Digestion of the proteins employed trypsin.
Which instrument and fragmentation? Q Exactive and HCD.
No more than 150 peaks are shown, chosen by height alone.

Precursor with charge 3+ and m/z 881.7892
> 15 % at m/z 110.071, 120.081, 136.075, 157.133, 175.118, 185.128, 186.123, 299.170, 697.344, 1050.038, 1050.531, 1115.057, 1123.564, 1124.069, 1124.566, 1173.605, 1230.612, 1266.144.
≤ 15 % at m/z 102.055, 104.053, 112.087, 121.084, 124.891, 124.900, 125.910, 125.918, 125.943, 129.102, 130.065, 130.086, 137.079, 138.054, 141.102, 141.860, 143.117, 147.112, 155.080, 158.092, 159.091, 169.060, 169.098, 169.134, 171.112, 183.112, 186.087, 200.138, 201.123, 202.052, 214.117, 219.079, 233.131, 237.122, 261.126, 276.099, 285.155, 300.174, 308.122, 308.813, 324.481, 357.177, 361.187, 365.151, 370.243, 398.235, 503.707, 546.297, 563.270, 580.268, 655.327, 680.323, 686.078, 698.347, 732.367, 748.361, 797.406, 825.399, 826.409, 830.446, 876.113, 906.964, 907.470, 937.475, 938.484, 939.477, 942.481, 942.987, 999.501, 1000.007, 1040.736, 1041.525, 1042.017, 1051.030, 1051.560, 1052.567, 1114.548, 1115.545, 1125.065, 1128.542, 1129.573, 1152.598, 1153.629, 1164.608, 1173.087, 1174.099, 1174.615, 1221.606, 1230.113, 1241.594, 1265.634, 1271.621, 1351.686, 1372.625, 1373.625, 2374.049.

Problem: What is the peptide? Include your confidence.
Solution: IANVFTNAFRYGHTLIQPFMFR - near certain

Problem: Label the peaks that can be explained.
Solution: 175.118 y1, 697.344 y5, 825.399 y6, 938.484 y7, 1051.560 y8, 906.964 y14^2, 942.481 y15^2, 999.501 y16^2, 1050.038 y17^2, 1123.564 y18^2, 1173.087 y19^2, 1230.113 y20^2, 1265.634 y21^2, 185.128 b2, 299.170 b3, 398.235 b4, 158.092 y1-NH3, 680.323 y5-NH3, 1041.525 y17-NH3^2, 1114.548 y18-H2O^2, 1115.057 y18-NH3^2, 1221.606 y20-NH3^2, 1152.598 b20-H2O^2, 157.133 a2, 370.243 a4, 876.113 parent-NH3^3, 186.087 internal-AN, 186.123 internal-NV-CO, 214.117 internal-NV, 285.155 internal-ANV, 104.053 imm. M, 110.071 imm. H, 112.087 imm. R-NH3, 120.081 imm. F, 136.075 imm. Y, 121.084 imm. F+i, 137.079 imm. Y+i, 300.174 b3+i, 698.347 y5+i, 826.409 y6+i, 1000.007 y16^2+i, 1050.531 y17^2+i, 1051.030 y17^2+2i, 1052.567 y8+i, 1124.069 y18^2+i, 1124.566 y18^2+2i, 1125.065 y18^2+3i